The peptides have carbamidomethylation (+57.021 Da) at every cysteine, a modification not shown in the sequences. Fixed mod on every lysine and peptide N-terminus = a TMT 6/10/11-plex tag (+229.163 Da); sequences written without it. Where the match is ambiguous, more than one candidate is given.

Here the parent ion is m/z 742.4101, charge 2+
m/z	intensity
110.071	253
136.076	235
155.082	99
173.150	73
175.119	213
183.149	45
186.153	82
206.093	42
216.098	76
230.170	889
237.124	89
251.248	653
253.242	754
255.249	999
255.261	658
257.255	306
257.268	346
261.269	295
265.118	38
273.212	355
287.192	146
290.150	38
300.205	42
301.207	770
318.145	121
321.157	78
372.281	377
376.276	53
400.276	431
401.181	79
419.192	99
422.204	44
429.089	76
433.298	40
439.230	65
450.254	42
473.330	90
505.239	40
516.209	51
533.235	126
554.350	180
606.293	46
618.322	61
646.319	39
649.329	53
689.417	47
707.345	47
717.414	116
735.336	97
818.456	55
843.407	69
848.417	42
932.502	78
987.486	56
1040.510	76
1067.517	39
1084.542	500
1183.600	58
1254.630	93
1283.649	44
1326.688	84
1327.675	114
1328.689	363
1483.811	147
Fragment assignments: Imm-Y = 136.076, y1 = 175.119, cleaved tag = 230.170, a1 = 273.212, b1 = 301.207, int(PGY) = 318.145, y2-17 = 321.157, a2 = 372.281, b2 = 400.276, int(PGYT) = 419.192, y3-17 = 422.204, y3 = 439.230, int(PGYTN) = 533.235, b4 = 554.350, int(PGYTNI) = 646.319, y5-17 = 649.329, a5 = 689.417, b5 = 717.414, b6 = 818.456, b7 = 932.502, y8 = 987.486, y9-17 = 1067.517, y9 = 1084.542, y10 = 1183.600, parent = 1483.811
Call: AVPGYTNITYR
Confidence in the match: 0.99
Modifications: only the fixed ones | Formula: C65[13C]4H107N16[15N]O19 | Calculated mass: 1482.8034 Da | Precursor error: +1.5 ppm | Intensity explained: 44% | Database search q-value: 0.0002 | Species: Cyprinodon variegatus | Precursor neutral mass: 1482.806 Da | Order not fixed by the main ion series: T9-Y10

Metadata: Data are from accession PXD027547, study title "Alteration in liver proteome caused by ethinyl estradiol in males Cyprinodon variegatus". organism=Cyprinodon variegatus. The sample: run type: fraction series; material: liver; sex: male; TMT mix: 5 ethinyl estradiol 100 ng/L pools and 5 solvent control (DMSO) pools; time: 7 days exposure. For digestion, trypsin was used. Acquisition was done on LTQ Orbitrap Elite.